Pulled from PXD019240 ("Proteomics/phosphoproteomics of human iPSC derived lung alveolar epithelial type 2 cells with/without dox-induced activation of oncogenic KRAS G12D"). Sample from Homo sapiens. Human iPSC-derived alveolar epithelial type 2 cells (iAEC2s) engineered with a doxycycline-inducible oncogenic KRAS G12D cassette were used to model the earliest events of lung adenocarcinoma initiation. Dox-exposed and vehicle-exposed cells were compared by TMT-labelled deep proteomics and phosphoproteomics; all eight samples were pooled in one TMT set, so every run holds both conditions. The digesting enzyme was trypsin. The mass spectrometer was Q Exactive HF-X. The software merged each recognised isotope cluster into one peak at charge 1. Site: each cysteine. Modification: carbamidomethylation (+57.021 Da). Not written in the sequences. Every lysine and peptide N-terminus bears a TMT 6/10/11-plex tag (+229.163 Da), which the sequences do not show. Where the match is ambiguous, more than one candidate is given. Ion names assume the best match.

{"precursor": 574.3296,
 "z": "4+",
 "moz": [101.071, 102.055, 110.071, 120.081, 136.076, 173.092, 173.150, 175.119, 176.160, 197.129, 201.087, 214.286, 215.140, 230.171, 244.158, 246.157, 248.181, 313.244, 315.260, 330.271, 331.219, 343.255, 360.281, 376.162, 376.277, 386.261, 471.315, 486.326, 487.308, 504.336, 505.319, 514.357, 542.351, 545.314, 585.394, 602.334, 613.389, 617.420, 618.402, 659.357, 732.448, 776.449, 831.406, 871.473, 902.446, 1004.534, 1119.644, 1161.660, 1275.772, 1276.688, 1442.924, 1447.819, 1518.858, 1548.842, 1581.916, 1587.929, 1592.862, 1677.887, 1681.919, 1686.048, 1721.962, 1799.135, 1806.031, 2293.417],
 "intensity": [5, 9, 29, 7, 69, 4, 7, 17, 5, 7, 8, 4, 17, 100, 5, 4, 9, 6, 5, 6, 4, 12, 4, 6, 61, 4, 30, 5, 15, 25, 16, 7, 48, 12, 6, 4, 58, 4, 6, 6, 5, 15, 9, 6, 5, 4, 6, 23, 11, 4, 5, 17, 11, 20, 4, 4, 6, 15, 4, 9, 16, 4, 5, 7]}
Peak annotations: 376.277 = y1; 504.336 = y2; 617.420 = y3; 732.448 = y4; 1275.772 = y7; 1518.858 = y10; 1681.919 = y11; 343.255 = b1; 471.315 = b2; 542.351 = b3; 613.389 = b4; 776.449 = b5; 1677.887 = b12; 486.326 = y2-H2O; 487.308 = y2-NH3; 244.158 = y2-NH3++; 315.260 = a1; 514.357 = a3; 585.394 = a4; 659.357 = internal-DKAD; 101.071 = imm Q; 136.076 = imm Y; 230.171 = tag ion
Interpretation: LQAAYAGDKADDIQK
Match confidence: confident
PTMs: only the fixed ones
Elemental formula: C93[13C]12H171N22[15N]3O31
Theoretical neutral mass: 2293.2886 Da
Error: +0.3 ppm
Bond coverage: 10 of 14
Protein match: Spectrin beta chain, non-erythrocytic 1 (SPTBN1, Q01082)
Protein positions: 1870-1884
Species: Homo sapiens
Observed mass: 2293.289 Da